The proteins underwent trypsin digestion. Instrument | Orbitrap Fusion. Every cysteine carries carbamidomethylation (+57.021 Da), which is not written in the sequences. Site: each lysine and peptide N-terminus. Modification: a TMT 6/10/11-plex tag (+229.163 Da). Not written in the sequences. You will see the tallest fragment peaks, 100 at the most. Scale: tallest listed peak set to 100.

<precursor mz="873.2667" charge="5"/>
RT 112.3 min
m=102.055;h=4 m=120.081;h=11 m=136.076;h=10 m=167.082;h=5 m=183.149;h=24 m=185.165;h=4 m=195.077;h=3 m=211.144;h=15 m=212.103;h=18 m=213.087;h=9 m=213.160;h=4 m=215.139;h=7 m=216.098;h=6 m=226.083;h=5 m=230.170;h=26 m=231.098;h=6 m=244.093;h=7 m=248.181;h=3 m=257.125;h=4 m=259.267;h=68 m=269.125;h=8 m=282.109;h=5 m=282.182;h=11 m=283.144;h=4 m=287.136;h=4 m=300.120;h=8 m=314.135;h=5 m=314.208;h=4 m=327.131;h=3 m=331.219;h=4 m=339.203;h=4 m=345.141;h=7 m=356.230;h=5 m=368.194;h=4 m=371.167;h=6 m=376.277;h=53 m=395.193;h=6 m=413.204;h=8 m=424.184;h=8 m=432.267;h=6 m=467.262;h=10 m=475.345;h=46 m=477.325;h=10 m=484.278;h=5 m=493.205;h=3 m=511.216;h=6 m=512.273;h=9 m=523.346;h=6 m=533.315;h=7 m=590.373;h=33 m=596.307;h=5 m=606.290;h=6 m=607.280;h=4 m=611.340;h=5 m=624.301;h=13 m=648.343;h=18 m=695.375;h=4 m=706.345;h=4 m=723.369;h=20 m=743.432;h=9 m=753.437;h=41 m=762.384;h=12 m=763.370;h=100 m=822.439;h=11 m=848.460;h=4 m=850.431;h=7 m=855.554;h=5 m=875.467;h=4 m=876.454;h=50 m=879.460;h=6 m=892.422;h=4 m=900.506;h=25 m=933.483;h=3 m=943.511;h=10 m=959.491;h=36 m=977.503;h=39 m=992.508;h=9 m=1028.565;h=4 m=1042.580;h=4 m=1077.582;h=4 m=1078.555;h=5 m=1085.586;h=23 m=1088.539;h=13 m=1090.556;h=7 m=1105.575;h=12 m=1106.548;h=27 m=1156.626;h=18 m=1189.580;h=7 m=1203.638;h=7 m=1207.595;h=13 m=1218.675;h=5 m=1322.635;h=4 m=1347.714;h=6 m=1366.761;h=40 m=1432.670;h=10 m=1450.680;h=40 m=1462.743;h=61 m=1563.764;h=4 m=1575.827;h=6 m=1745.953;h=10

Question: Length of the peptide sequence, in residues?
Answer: A total of 36 residues.

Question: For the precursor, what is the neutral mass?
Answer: (m/z − 1.00728) × 5 = 4361.297 Da.

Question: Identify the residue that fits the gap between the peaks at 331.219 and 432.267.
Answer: Subtraction gives 101.048, which matches the residue mass of threonine (T) (101.048).

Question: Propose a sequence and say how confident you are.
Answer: TTTN[Deamidated]DITETNEIPNPDSLVVGQTIVIPIAGQFYDVK (99%)

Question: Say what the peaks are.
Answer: Imm-E = 102.055; Imm-F = 120.081; Imm-Y = 136.076; internal IP-CO = 183.149; internal LV-CO = 185.165; internal IP = 211.144; internal PN = 212.103; internal PD = 213.087; internal LV = 213.160; internal IT = 215.139; internal TN = 216.098; internal NE-H2O = 226.083; cleaved tag = 230.170; internal TE = 231.098; internal NE = 244.093; internal AGQ = 257.125; internal GQT-H2O = 269.125; internal PDS-H2O = 282.109; internal PIA = 282.182; internal GQT = 287.136; internal PDS = 300.120; internal TIV = 314.208; internal NPD = 327.131; b1 = 331.219; internal PIAG = 339.203; internal ETN = 345.141; y1 = 376.277; internal PDSL = 413.204; internal PNPD = 424.184; b2 = 432.267; internal PIAGQ = 467.262; y2 = 475.345; internal PNPDS = 511.216; internal PDSLV = 512.273; b3 = 533.315; y3 = 590.373; internal PDSLVV = 611.340; internal PNPDSL = 624.301; b4 = 648.343; y4 = 753.437; b5 = 763.370; a6 = 848.460; b6 = 876.454; y5 = 900.506; b7-H2O = 959.491; b7 = 977.503; y6 = 1028.565; a8 = 1078.555; y7 = 1085.586; b8-H2O = 1088.539; b8 = 1106.548; y8 = 1156.626; b9-H2O = 1189.580; b9 = 1207.595; y10 = 1366.761; b11-H2O = 1432.670; b11 = 1450.680; b12 = 1563.764

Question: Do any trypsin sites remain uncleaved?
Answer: Zero.

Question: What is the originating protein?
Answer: Cortical fragment-lytic enzyme (sleL, P37531), residues 21 to 56 (shared; other genes: 1).

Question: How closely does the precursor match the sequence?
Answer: The m/z should be 873.2660 in theory, so the error is +0.8 ppm.

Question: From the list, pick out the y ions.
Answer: y1, y2, y3, y4, y5, y6, y7, y8 and y10.